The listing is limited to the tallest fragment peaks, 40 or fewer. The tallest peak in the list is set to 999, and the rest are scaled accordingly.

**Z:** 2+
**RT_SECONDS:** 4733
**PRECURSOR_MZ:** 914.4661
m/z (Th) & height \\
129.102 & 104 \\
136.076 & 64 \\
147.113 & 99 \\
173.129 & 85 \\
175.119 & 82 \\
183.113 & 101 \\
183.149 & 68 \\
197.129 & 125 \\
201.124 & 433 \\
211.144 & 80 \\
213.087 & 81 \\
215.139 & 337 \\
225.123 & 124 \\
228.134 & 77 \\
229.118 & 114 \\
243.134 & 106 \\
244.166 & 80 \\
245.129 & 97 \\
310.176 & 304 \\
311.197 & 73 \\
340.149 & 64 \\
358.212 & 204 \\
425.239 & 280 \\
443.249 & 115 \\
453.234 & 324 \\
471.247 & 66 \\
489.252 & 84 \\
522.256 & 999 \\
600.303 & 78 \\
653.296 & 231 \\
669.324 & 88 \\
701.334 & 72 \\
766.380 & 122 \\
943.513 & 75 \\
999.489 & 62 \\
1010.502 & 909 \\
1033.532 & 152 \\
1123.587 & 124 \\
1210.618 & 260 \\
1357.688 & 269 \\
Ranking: {"ELN(+0.98)LFSLPFLMPDYK": "near certain"}
PTMs: deamidation on N3
Elemental formula: C88H130N16O24S
Share of listed intensity explained: 85%
Bond coverage: 10 of 14
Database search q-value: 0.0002
Species: Cupriavidus necator
Identified fragments: y1-H2O = 129.102; imm Y = 136.076; y1 = 147.113; int. SL-CO = 173.129; int. SL-H2O = 183.113; int. LP-CO = 183.149; int. SL = 201.124; int. LP = 211.144; int. PD = 213.087; a2 = 215.139; b2-H2O = 225.123; int. LN(+0.98) = 229.118; b2 = 243.134; int. PF = 245.129; y2 = 310.176; b3-H2O = 340.149; int. LPF = 358.212; a4 = 443.249; b4-H2O = 453.234; b4 = 471.247; int. PFLM = 489.252; y4 = 522.256; b5-H2O = 600.303; y5 = 653.296; int. PFLMPD = 701.334; y6 = 766.380; y8 = 1010.502; y9 = 1123.587; y10 = 1210.618; y11 = 1357.688

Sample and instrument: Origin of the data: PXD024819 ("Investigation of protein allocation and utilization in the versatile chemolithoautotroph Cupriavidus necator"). The sample is from Cupriavidus necator H16. Proteolysis was carried out with trypsin. The measurements used Q Exactive HF as the mass spectrometer and HCD for fragmentation.